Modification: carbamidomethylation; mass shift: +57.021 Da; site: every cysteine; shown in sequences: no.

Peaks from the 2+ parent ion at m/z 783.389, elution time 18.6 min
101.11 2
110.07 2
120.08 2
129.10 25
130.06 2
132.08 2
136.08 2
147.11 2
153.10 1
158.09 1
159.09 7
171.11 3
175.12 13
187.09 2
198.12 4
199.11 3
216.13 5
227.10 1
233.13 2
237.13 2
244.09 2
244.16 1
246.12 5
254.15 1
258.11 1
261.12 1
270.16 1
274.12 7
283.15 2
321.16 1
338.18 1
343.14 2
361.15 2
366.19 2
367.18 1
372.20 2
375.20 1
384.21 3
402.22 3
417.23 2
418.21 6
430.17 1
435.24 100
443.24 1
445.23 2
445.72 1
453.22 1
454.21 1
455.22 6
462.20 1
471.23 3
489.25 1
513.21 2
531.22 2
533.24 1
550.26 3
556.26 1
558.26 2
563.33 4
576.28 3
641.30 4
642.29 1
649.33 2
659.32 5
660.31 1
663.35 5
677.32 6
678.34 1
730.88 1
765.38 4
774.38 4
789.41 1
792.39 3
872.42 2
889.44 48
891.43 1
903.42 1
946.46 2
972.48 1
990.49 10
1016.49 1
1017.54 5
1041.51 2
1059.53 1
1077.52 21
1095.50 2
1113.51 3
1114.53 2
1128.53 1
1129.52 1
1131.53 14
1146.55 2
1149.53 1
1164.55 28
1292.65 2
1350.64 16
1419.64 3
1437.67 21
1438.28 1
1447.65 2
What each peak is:
  435.24 y_3
  889.44 y_7
  1164.55 y_10
  1437.67 y_12
  1077.52 y_9
  1350.64 y_11
  1131.53 b_10
  175.12 y_1
  990.49 y_8
  159.09 Imm-W
  274.12 internal SW
  455.22 internal PELD
  418.21 y_3-NH3
  677.32 b_6
  246.12 internal SW-CO
  663.35 y_5
  216.13 b_2
  659.32 b_6-H2O
  774.38 b_7
  198.12 b_2-H2O
  402.22 b_3
  1419.64 y_12-H2O
  384.21 b_3-H2O
  471.23 b_4-H2O
  199.11 b_2-NH3
  550.26 y_4
  792.39 y_6
  576.28 b_5
  361.15 internal SWS
  101.11 a_1
  417.23 y_3-H2O
  343.14 internal SWS-H2O
  558.26 b_5-H2O
  136.08 Imm-Y
  445.23 y_7^2
  872.42 y_7-NH3
  233.13 internal PY-CO
  1146.55 y_10-H2O
  649.33 a_6
  489.25 b_4
  261.12 internal PY
  321.16 y_2-NH3
  533.24 y_4-NH3
  227.10 internal PE
  972.48 y_8-H2O
  462.20 internal WSST
  903.42 b_8
  338.18 y_2
  158.09 y_1-NH3
Peptide call: KSWSSTPELDPYR
Posterior probability: 0.90
Bonds covered: 12 of 12 | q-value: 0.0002 | From protein: Acyl protein synthase/acyl-CoA reductase RfbN (VC_0251, Q9KV99) | Species: Vibrio cholerae

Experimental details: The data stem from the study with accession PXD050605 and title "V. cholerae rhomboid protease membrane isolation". Biological source: Vibrio cholerae O1 biovar El Tor str. N16961. Recorded for this sample: strain: N16961; material: membrane fraction; fraction: gel band 10. Protease: trypsin. Acquisition was done on Orbitrap Fusion Lumos.